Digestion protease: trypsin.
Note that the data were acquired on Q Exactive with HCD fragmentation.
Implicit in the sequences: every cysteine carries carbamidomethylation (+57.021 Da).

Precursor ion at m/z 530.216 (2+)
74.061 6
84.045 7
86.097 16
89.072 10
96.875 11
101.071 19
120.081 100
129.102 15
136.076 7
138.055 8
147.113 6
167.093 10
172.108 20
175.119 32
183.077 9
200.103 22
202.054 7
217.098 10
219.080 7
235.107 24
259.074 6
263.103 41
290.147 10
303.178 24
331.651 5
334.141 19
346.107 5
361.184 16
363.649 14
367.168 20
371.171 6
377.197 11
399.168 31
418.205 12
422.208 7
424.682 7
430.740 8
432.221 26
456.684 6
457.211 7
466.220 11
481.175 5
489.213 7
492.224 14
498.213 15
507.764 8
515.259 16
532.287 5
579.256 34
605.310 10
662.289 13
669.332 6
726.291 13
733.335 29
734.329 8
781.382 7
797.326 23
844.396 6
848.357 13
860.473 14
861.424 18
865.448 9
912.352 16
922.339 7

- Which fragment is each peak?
  175.12 → y1 +R
290.15 → y2 +D
361.18 → y3 +A
432.22 → y4 +A
579.26 → y5 +M[Oxidation]
726.29 → y6 +M[Oxidation]
363.65 → y6^2
797.33 → y7 +A
399.17 → y7^2
912.35 → y8 +D
456.68 → y8^2
263.10 → b2 +FD
334.14 → b3 +A
481.18 → b4 +M[Oxidation]
515.26 → y5-64
662.29 → y6-64
331.65 → y6-64^2
733.34 → y7-64
367.17 → y7-64^2
848.36 → y8-64
424.68 → y8-64^2
235.11 → a2
498.21 → precursor-64^2
219.08 → int(AM[Oxidation])
120.08 → imm. F

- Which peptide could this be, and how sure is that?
  FDAM[Oxidation]M[Oxidation]AADR
Posterior probability: 0.99